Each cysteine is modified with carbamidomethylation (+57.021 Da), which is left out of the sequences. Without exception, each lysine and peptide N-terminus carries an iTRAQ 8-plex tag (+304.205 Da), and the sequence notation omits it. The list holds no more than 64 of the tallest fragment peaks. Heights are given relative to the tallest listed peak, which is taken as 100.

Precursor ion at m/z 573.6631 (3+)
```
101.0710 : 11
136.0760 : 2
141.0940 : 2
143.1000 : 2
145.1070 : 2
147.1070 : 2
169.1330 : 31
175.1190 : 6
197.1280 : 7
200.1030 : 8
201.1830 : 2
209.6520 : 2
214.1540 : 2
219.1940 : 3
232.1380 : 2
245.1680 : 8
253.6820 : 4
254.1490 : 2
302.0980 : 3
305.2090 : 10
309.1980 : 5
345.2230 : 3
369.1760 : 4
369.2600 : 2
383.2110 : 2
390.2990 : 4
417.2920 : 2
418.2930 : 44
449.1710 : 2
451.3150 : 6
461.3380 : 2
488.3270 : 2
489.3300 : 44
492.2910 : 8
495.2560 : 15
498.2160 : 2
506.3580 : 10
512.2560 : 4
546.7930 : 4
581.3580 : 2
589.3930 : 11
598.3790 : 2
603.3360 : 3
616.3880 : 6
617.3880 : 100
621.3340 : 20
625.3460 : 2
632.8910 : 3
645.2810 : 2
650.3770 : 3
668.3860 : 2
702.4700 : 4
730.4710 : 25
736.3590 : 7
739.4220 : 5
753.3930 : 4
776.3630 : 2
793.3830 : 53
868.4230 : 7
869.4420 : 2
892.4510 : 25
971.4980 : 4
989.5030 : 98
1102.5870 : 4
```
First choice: IAQIPVGDEFLGR
P(correct): 99%
PTMs: only the fixed ones | Calculated monoisotopic mass: 1717.9670 Da | Matched intensity: 83% | From protein: ATP synthase subunit alpha, chloroplastic (atpA, A0T0F1) | Position in protein: 95-107 | Species: Phaeodactylum tricornutum | Measured neutral mass: 1717.967 Da
Peak labels: 175.1190 y1; 232.1380 y2; 345.2230 y3; 492.2910 y4; 621.3340 y5; 736.3590 y6; 793.3830 y7; 892.4510 y8; 989.5030 y9; 495.2560 y9 2+; 1102.5870 y10; 418.2930 b1; 489.3300 b2; 617.3880 b3; 730.4710 b4; 776.3630 y7-NH3; 971.4980 y9-H2O; 390.2990 a1; 461.3380 a2; 589.3930 a3; 169.1330 internal PV-CO; 197.1280 internal PV; 200.1030 internal AQ; 254.1490 internal PVG; 302.0980 internal GDE; 369.1760 internal PVGD; 498.2160 internal PVGDE; 645.2810 internal PVGDEF; 101.0710 imm(Q); 305.2090 cleaved tag

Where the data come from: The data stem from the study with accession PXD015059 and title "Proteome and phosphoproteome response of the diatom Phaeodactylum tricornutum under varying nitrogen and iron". The sample material stems from Phaeodactylum tricornutum. Recorded for this sample: material: cells. The peptides result from digestion with trypsin. Instrument used: LTQ Orbitrap Velos.